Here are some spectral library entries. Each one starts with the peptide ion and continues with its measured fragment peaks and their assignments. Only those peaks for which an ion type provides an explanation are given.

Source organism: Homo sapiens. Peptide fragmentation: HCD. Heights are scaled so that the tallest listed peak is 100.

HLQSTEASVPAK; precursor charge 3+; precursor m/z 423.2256
110.072: 12.2 <H immonium>
129.102: 10.6 <y1-H2O>
130.087: 4.3 <y1-NH3>
141.103: 3.8 <int PA-CO>
147.113: 15.3 <y1>
159.113: 2.1 <int SV-CO>
169.097: 8.0 <int PA>
187.108: 4.1 <int SV>
218.150: 6.7 <y2>
223.155: 7.2 <a2>
224.619: 5.3 <b4-H2O²⁺>
251.150: 28.5 <b2>
275.144: 6.2 <b5-H2O²⁺>
297.192: 5.6 <y3-H2O>
315.203: 100.0 <y3>
361.198: 25.9 <b3-H2O>
379.209: 15.6 <b3>
414.271: 10.5 <y4>
448.230: 18.3 <b4-H2O>
466.241: 9.0 <b4>
501.304: 23.3 <y5>
549.279: 16.5 <b5-H2O>
554.329: 3.2 <y6-H2O>
567.291: 5.3 <b5>
572.340: 34.8 <y6>
678.321: 5.3 <b6-H2O>
683.378: 6.2 <y7-H2O>
696.331: 15.6 <b6>
701.382: 15.1 <y7>
767.364: 1.7 <b7>
836.391: 1.6 <b8-H2O>
837.395: 1.7 <b8-H2O 13C>
Estimated confidence: confident, 99%

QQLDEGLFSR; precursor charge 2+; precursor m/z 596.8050
120.082: 6.7 <F immonium>
158.093: 5.8 <y1-NH3>
175.120: 18.0 <y1>
201.125: 2.7 <int LD-CO>
229.120: 7.5 <int LD>
235.109: 2.3 <int FS>
239.115: 47.0 <b2-H2O>
240.099: 49.2 <b2-NH3>
245.078: 9.9 <int DE>
245.126: 7.1 <y2-NH3>
257.126: 5.9 <b2>
262.153: 19.4 <y2>
300.158: 2.0 <int EGL>
302.100: 12.8 <int DEG>
352.200: 11.1 <b3-H2O>
353.183: 11.0 <b3-NH3>
358.164: 3.8 <int LDE>
370.211: 2.1 <b3>
391.212: 2.3 <y3-H2O>
392.196: 9.2 <y3-NH3>
409.222: 36.5 <y3>
415.184: 6.4 <int LDEG>
467.228: 24.3 <b4-H2O>
468.217: 7.9 <b4-NH3>
522.307: 13.0 <y4>
561.319: 3.1 <y5-H2O>
579.331: 85.6 <y5>
587.800: 24.8 <precursor-H2O²⁺>
653.293: 4.6 <b6-H2O>
654.281: 3.2 <b6-NH3>
690.361: 20.8 <y6-H2O>
708.372: 100.0 <y6>
766.379: 5.1 <b7-H2O>
805.388: 5.0 <y7-H2O>
823.400: 59.2 <y7>
913.443: 2.0 <b8-H2O>
918.474: 4.0 <y8-H2O>
936.485: 60.3 <y8>
1047.521: 4.3 <y9-NH3>
Estimated confidence: confident, 99%